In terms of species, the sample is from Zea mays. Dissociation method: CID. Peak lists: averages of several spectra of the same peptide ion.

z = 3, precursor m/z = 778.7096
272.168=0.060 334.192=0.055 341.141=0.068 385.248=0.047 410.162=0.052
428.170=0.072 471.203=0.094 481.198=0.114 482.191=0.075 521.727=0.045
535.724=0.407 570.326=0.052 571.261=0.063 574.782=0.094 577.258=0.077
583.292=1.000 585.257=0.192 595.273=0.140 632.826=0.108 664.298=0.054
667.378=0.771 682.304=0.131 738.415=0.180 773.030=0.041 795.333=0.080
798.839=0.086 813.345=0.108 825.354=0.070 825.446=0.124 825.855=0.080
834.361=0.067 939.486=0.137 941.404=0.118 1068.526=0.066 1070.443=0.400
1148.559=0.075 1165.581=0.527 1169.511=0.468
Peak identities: {"272.168": "y2 +PR", "385.248": "y3 +L", "570.326": "y5 +GQ", "667.378": "y6 +P", "334.192": "y6 2+", "738.415": "y7 +A", "825.446": "y8 +S", "939.486": "y9 +N", "1068.526": "y10 +E", "1165.581": "y11 +P", "583.292": "y11 2+", "632.826": "y12 2+ +V", "482.191": "b4", "595.273": "b5 +L", "682.304": "b6 +S", "813.345": "b7 +M", "941.404": "b8 +Q", "471.203": "b8 2+", "1070.443": "b9 +E", "535.724": "b9 2+", "1169.511": "b10 +V", "585.257": "b10 2+", "798.839": "b14 2+", "834.361": "b15 2+ +A", "1148.559": "y11-NH3", "574.782": "y11-NH3 2+", "577.258": "b5-H2O", "664.298": "b6-H2O", "795.333": "b7-H2O", "825.354": "b15-H2O 2+", "773.030": "p-NH3 3+", "341.141": "int(PEN)", "428.170": "int(PENS)", "825.855": "b15-H2O 2+ M+1"}
Proposed peptides:
  DHQTLSMQEVPENSAPGQLPR, confident, 99%
Modifications: none; Formula: C97H156N30O35S; Monoisotopic mass: 2333.1070 Da; Cleavages seen: 15 of 20; Order taken from the database: D1-T4, G17-Q18, P20-R21